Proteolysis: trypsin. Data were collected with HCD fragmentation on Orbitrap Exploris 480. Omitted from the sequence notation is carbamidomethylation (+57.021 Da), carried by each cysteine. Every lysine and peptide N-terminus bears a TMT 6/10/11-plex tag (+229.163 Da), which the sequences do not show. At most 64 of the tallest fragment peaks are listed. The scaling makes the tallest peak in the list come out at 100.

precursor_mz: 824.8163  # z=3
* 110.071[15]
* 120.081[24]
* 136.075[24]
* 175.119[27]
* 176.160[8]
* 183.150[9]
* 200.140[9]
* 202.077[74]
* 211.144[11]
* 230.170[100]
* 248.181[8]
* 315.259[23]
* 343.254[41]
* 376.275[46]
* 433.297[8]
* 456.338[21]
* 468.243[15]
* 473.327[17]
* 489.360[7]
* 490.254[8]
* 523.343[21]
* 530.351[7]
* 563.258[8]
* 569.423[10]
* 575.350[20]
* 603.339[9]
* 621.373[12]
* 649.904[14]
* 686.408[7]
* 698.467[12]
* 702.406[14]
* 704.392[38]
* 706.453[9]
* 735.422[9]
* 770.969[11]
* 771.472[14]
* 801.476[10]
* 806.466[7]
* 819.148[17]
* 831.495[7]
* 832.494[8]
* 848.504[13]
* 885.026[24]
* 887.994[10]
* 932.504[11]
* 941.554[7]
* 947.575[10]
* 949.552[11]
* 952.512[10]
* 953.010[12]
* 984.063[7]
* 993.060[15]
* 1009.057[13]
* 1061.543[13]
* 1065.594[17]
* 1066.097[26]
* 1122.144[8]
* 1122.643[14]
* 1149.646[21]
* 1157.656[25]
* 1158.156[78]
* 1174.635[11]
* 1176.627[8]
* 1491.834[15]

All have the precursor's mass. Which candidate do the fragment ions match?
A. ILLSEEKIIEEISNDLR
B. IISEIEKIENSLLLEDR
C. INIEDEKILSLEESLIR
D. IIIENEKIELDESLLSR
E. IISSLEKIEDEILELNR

Answer D: IIIENEKIELDESLLSR.

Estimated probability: 99%
What each peak is: 230.170: intact tag | 343.254: b1 | 704.392: y6 | 175.119: y1 | 1066.097: y16^2+ isotope | 885.026: b11^2+ | 315.259: a1 | 456.338: b2 | 1149.646: b16^2+ | 575.350: y5 | 819.148: p-NH3^3+ | 1065.594: y16^2+ | 993.060: b13^2+ | 771.472: b9^2+ isotope | 649.904: b7^2+ | 1061.543: y9 | 1009.057: y15^2+ | 953.010: y14^2+ isotope | 698.467: b4 | 1174.635: y10 | 932.504: y8 | 770.969: b9^2+ | 949.552: b12^2+ | 569.423: b3 | 887.994: y13^2+ | 952.512: y14^2+ | 706.453: b8^2+ | 941.554: b6 | 984.063: b13-H2O^2+